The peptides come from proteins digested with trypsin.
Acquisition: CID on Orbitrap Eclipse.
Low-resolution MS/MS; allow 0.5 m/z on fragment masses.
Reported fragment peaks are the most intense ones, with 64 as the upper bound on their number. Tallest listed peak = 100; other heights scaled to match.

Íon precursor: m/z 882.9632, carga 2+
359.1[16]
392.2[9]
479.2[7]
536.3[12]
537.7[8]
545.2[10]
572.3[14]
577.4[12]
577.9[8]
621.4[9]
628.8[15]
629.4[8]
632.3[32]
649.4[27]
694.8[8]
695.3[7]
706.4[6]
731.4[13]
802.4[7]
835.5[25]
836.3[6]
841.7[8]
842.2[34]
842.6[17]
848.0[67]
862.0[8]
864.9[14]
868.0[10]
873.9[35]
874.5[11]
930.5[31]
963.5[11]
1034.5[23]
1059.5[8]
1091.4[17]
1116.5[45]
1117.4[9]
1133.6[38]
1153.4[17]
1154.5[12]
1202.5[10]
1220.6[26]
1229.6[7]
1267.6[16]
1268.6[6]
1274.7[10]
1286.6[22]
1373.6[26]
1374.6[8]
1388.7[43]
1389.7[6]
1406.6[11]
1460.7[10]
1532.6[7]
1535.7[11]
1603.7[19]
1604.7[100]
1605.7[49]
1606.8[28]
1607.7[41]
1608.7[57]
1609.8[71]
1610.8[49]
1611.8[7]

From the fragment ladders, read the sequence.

Since the precursor at m/z 882.9632 has charge 2+, its neutral mass is 1763.912 Da.

y-ion ladder, read starting at the C-terminus, from H2O plus a proton (19.018):
y? 359.1: +340.1 = a gap (residues unknown)
y? 545.2: +186.1 = W
y? 632.3: +87.1 = S
y? 731.4: +99.1 = V
y? 802.4: +71.0 = A
y? 930.5: +128.1 = Q
y? 1059.5: +129.0 = E
y? 1116.5: +57.0 = G
y? 1229.6: +113.1 = L/I
y? 1286.6: +57.0 = G
y? 1373.6: +87.0 = S
Subtract the last y ion from the whole peptide (MH+): 391.3 = S with the terminal +304.21

The b ions, taken from the N-terminus, build up from a proton (1.007):
b1 392.2: +391.2 = S with the terminal +304.21
b2 479.2: +87.0 = S
b3 536.3: +57.1 = G
b4 649.4: +113.1 = L/I
b5 706.4: +57.0 = G
b6 835.5: +129.1 = E
b7 963.5: +128.0 = Q
b8 1034.5: +71.0 = A
b9 1133.6: +99.1 = V
b10 1220.6: +87.0 = S
b11 1406.6: +186.0 = W
The gap from the last b ion to the whole peptide (MH+, less water) is 340.3, which corresponds to a gap (residues unknown)

Result: [+304.2071]-SSGLGEQAVSW<gap 340.1>, incomplete where a mass is shown. L stands for leucine or isoleucine, which have the same mass.

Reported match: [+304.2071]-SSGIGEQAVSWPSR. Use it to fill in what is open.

PSR weighs 340.186, for the gap of 340.1.
The peptide's calculated mass is 1763.913 Da.

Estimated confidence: firm
Ion assignments:
m/z 359.1: y_3
m/z 545.2: y_4
m/z 632.3: y_5
m/z 731.4: y_6
m/z 802.4: y_7
m/z 930.5: y_8
m/z 1059.5: y_9
m/z 1116.5: y_10
m/z 1229.6: y_11
m/z 1286.6: y_12
m/z 1373.6: y_13
m/z 392.2: b_1
m/z 479.2: b_2
m/z 536.3: b_3
m/z 649.4: b_4
m/z 706.4: b_5
m/z 835.5: b_6
m/z 963.5: b_7
m/z 1034.5: b_8
m/z 1133.6: b_9
m/z 1220.6: b_10
m/z 1406.6: b_11
m/z 1202.5: b_10-H2O
m/z 1388.7: b_11-H2O
m/z 621.4: a_4
m/z 873.9: precursor-H2O(2+)
m/z 836.3: b_6 isotope
m/z 1117.4: y_10 isotope
m/z 1374.6: y_13 isotope